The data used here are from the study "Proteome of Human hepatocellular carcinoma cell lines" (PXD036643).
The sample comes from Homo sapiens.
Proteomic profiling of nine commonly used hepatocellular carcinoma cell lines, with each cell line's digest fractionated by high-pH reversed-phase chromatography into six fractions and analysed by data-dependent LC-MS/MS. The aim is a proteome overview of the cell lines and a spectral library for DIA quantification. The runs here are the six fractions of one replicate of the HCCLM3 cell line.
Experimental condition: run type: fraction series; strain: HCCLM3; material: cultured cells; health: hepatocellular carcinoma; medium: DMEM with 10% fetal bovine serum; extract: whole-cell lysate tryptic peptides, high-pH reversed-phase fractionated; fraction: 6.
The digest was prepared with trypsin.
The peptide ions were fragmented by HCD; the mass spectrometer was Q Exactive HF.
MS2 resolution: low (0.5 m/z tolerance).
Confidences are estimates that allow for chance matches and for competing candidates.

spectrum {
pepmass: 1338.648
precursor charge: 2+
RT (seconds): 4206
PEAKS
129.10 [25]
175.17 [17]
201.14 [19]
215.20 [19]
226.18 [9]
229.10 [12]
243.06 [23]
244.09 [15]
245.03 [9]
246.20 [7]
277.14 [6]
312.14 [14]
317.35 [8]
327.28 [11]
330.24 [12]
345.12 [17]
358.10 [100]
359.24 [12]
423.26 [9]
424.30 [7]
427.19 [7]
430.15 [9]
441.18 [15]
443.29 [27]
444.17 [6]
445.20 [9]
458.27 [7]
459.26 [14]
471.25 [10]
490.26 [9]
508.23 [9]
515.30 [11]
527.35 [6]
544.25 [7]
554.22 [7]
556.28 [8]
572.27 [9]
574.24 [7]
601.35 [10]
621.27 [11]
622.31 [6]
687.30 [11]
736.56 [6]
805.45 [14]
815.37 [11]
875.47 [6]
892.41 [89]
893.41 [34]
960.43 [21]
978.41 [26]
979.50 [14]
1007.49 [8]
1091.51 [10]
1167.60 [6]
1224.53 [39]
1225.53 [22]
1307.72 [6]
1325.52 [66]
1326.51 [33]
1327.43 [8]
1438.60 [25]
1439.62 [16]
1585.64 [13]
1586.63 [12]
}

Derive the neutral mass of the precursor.
With 1.00728 as the proton mass, (m/z − 1.00728) × 2 = 2675.281 Da.

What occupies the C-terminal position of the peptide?
Arginine, written R.

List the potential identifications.
IEDITDKYIFITGC[Carbamidomethyl]DSGFGNLAAR
Match probability: 0.99

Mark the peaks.
b3 358.10
y9 892.41
y13 1325.52
y12 1224.53
y9 iso1 893.41
y13 iso1 1326.51
a4 443.29
b8 978.41
y14 1438.60
b2 243.06
y12 iso1 1225.53
b8-H2O 960.43
a2 215.20
y1 175.17
y14 iso1 1439.62
y8 805.45
b8 iso1 979.50
y15 1585.64
b3 iso1 359.24
a3 330.24
y2-NH3 229.10
y15 iso1 1586.63
b6 687.30
b7 815.37
b4 471.25
y6 601.35
b9 1091.51
b5 572.27
y4 430.15
y10 1007.49
b5-H2O 554.22
y11 1167.60
y9-NH3 875.47
y5-NH3 527.35
y13-H2O 1307.72

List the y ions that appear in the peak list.
y1, y4, y6, y8, y9, y10, y11, y12, y13, y14 and y15.

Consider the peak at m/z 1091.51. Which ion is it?
m/z 1091.51: b9, the first 9 residues (IEDITDKYI), charge 1+.

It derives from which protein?
Dehydrogenase/reductase SDR family member 9 (DHRS9, Q9BPW9), residues 24 to 47.